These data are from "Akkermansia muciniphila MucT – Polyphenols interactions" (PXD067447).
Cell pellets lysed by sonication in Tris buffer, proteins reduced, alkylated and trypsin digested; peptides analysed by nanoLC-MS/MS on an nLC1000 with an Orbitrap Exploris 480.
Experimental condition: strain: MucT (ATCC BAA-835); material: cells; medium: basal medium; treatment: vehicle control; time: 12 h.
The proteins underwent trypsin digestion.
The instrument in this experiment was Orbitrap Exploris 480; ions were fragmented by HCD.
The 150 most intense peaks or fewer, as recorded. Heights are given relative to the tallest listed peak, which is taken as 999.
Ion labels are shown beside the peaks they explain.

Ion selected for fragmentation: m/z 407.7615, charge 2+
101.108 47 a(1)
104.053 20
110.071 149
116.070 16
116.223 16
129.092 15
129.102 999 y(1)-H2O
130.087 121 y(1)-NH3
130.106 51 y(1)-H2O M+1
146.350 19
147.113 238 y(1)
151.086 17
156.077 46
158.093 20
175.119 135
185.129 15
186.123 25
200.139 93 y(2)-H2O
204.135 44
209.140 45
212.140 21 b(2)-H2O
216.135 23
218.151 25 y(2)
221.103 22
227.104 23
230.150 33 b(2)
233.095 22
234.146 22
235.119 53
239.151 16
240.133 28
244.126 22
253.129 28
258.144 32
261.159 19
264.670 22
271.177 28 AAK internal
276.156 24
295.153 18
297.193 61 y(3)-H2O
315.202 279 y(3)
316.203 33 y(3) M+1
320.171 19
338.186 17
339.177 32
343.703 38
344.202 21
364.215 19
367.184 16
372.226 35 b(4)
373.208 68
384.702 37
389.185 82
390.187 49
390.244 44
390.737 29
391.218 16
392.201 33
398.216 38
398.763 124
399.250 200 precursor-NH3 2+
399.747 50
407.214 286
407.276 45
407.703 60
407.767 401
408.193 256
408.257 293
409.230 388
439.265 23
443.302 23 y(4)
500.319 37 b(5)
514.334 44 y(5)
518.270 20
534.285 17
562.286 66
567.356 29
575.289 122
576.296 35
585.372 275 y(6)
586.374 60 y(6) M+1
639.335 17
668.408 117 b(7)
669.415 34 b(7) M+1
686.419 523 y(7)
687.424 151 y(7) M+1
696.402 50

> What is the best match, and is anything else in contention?
KTAAKPAK, 0.99

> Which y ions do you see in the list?
y1, y2, y3, y4, y5, y6 and y7.